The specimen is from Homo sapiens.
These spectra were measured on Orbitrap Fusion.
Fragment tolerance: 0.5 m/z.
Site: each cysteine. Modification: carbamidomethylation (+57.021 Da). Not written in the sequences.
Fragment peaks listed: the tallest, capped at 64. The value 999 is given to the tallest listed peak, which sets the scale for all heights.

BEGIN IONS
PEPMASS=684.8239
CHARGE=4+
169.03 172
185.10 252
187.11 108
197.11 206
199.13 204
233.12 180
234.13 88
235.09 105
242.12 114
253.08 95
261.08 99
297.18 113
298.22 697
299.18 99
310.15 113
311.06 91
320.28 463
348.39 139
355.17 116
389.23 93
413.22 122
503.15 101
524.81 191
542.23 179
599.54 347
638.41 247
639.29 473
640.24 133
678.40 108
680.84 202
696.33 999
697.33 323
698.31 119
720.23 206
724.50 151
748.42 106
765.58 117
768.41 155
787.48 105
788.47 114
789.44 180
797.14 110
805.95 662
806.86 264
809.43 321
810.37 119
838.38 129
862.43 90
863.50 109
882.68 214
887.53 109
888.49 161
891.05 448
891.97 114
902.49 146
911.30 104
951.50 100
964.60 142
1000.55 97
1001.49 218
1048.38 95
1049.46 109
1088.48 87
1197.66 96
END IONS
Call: YSHDFNFHINYGDLGFLGPEDLR(+10)
Chance of being right: 0.99
Modifications: a heavy SILAC label on R23
Chemical formula: C120[13C]6H172N28[15N]4O37
Monoisotopic mass: 2735.2644 Da
Error: +0.8 ppm
Share of listed intensity explained: 54%
Cleavages seen: 16 of 22
Precursor neutral mass: 2735.266 Da
What each peak is: y_6 at 696.33; y_2 at 298.22; b_13 2+ at 805.95; y_5 at 639.29; y_5 2+ at 320.28; b_15 2+ at 891.05; y_6 M+1 at 697.33; y_7 at 809.43; y_1 at 185.10; b_10 2+ at 638.41; b_8 2+ at 524.81; b_2-H2O at 233.12; y_4 at 542.23; b_16 2+ at 964.60; y_5 M+1 at 640.24; y_3 at 413.22; y_7 M+1 at 810.37; y_14 2+ at 788.47; b_18 2+ at 1049.46; b_12 2+ at 748.42; b_7 at 911.30; b_4 at 503.15; b_8 at 1048.38; b_14 2+ at 862.43